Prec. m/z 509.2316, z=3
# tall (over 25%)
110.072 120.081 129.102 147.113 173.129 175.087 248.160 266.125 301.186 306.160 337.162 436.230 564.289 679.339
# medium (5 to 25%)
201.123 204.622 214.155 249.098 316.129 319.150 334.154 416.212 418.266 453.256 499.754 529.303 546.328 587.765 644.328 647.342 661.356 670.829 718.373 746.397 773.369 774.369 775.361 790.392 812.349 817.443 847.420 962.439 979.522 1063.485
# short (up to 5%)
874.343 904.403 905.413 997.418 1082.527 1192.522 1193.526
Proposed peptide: FWETDESSKDGPK (near certain)
Mods: none; Backbone bonds with an ion: 8 of 12; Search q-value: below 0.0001; Protein: Pumilio homolog 1 (Pum1, Q80U78); Precursor neutral mass: 1524.673 Da
Ions assigned: 120.081 imm F; 129.102 y1-H2O; 147.113 y1; 301.186 y3; 306.160 a2; 334.154 b2; 416.212 y4; 587.765 y11-H2O^2; 718.373 y7; 847.420 y8; 962.439 y9; 1063.485 y10; 1192.522 y11; 1193.526 y11 M+1
Probably mixed in: HQAVQLPREGQEDQGLTK, 4+, precursor 509.26. Ions: 248.160 y2; 266.125 b2; 337.162 b3; 418.266 y4; 436.230 b4; 564.289 b5; 790.392 y7

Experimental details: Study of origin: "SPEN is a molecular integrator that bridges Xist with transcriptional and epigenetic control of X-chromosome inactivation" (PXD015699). Material from Mus musculus was analysed. Sample details: material: nuclear extract; extract: GFP-trap immunoprecipitate. Peptides were generated by digestion with trypsin. The spectra come from Q Exactive HF-X, and fragmentation was by HCD.